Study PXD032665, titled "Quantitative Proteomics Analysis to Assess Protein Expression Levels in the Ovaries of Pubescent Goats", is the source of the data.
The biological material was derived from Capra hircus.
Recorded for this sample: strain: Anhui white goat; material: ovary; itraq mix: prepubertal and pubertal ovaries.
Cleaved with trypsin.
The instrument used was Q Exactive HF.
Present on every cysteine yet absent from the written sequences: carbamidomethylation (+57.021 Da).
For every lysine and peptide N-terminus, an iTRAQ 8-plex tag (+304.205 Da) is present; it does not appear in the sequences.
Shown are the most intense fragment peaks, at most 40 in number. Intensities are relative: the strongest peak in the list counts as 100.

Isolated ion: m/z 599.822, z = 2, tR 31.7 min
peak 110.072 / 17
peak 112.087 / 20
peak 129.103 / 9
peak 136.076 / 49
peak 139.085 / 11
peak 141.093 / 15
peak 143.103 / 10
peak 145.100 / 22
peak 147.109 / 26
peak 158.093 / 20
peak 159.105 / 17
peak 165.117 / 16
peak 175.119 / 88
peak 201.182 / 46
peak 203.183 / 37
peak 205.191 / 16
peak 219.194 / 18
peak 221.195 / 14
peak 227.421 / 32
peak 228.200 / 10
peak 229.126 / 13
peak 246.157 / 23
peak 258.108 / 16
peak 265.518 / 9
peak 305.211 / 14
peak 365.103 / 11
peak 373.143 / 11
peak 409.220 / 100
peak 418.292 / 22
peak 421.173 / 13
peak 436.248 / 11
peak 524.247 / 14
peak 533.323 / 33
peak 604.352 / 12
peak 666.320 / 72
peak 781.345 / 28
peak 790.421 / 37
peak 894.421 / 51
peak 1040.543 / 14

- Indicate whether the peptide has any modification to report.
  Yes (deamidation on N2).

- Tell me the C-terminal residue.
  R, that is, arginine.

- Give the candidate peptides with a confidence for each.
  IN[+0.9840]AADYAR (very strong)

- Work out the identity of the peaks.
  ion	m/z
y1+	175.119
y2+	246.157
y3+	409.220
y4+	524.247
y6+	666.320
y7+	781.345
b1+	418.292
b2+	533.323
b3+	604.352
b5+	790.421
y1-NH3+	158.093
y2-NH3+	229.126
N[+0.9840]AA internal	258.108
AADY internal	421.173
Imm-R-NH3	112.087
Imm-Y	136.076
whole tag	305.211

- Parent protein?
  Putative protein-lysine deacylase ABHD14B (ABHD14B, A0A452FQK4), residues 142 to 149.